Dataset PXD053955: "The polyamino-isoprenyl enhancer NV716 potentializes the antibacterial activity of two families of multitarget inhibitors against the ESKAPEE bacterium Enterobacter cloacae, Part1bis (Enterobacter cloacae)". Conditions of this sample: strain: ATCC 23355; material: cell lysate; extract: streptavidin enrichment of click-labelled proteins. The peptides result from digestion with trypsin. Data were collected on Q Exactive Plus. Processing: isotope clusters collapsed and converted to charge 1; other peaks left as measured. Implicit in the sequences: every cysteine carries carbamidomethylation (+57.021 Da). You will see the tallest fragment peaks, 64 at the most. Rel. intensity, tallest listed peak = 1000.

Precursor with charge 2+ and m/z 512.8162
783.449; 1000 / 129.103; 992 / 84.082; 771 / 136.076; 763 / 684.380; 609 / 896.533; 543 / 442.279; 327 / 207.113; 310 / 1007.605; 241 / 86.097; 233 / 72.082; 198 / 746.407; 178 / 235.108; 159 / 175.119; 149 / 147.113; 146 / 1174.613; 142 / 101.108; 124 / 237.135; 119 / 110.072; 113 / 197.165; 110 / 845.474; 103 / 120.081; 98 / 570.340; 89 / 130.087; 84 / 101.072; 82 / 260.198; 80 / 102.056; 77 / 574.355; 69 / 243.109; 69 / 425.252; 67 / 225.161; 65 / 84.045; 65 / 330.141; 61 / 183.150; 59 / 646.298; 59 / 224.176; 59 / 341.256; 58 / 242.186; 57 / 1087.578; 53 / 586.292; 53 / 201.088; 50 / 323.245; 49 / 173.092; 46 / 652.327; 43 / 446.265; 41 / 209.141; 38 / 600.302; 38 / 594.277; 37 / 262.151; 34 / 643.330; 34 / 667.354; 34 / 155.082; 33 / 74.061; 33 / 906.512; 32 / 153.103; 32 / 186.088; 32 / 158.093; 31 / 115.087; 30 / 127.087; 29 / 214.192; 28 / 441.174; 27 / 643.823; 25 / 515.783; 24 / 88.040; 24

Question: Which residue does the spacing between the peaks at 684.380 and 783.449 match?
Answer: A residue mass of 99.068, that of valine (V), matches the observed gap of 99.069.

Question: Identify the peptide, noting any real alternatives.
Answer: KLVNQPGLR
Confidence: 0.99

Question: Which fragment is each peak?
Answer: 783.449 y7; 84.082 immonium K-NH3; 684.380 y6; 896.533 y8; 442.279 y4; 86.097 immonium L/I; 72.082 immonium V; 175.119 y1; 101.108 a1; 570.340 y5; 101.072 immonium Q; 425.252 y4-NH3; 225.161 b2-NH3; 84.045 immonium Q-NH3; 224.176 b2-H2O; 341.256 b3; 242.186 b2; 323.245 b3-H2O; 667.354 y6-NH3; 158.093 y1-NH3; 214.192 a2

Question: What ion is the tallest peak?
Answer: Peak m/z 783.449 -> y7: the last 7 residues (VNQPGLR), charge 1+.

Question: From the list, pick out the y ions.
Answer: y1, y4, y5, y6, y7 and y8.